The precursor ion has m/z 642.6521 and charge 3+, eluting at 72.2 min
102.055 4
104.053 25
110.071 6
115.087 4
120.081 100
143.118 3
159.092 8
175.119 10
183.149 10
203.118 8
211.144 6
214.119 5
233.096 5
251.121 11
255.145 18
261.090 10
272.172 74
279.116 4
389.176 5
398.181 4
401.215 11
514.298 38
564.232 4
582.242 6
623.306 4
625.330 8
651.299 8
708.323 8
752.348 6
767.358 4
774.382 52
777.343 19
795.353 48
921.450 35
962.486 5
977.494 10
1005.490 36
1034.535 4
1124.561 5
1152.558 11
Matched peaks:
y1: 175.119
y2: 272.172
y3: 401.215
y4: 514.298
y6: 774.382
y7: 921.450
y8: 1034.535
b2: 214.119
b5: 651.299
b6: 708.323
b7: 795.353
b7++: 398.181
b9: 1005.490
b10: 1152.558
y2-NH3: 255.145
y5-H2O: 625.330
b7-H2O: 777.343
b7-H2O++: 389.176
a5: 623.306
a7: 767.358
a9: 977.494
a10: 1124.561
int(PL-CO): 183.149
int(PL): 211.144
int(ME-CO): 233.096
int(FM-CO): 251.121
int(ME): 261.090
int(FM): 279.116
E immonium: 102.055
M immonium: 104.053
H immonium: 110.071
F immonium: 120.081
W immonium: 159.092
Assignment: (carb)-GIWNHGSPLFMEIEPR
Certainty: fairly confident
Modifications: carbamylation on the N-terminus
Molecular formula: C87H128N24O24S
Precursor mass error: +4.7 ppm
Explained intensity: 94%
Cleavages seen: 11 of 15
Measured neutral mass: 1924.934 Da
Order taken from the database: G1-I2, W3-H5, M11-E12

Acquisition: enzyme=trypsin. How were the ions fragmented? By HCD.